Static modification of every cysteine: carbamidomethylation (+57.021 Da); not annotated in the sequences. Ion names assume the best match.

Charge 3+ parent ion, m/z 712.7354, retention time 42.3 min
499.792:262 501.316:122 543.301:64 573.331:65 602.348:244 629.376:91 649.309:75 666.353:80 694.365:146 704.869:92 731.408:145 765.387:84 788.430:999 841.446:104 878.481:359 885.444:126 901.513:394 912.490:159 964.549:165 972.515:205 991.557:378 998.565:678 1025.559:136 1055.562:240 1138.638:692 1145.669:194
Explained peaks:
mz,ion
499.792,y10^2+
501.316,y5
573.331,y11^2+
731.408,y7
765.387,b7
788.430,y8
878.481,b8
901.513,y9
972.515,b19-18^2+
991.557,b9
998.565,y10
1138.638,b10
Best match: ALDINTHLIFPLGETAAAIR (0.90)
Modifications: none; Precursor error: +4.9 ppm; Share of listed intensity explained: 70%; Backbone bonds with an ion: 8 of 19; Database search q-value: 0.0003; Observed mass: 2135.184 Da

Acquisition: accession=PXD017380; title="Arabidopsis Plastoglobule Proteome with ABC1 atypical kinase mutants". Organism(s): Arabidopsis thaliana. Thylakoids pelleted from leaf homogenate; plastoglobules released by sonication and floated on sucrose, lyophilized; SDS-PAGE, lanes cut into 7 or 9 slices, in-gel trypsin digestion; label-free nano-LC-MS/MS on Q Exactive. Sample conditions: strain: Col-0; time: 2.5 weeks growth; medium: soil, 16 hour photoperiod. The peptides come from proteins digested with trypsin. These spectra were measured on Q Exactive.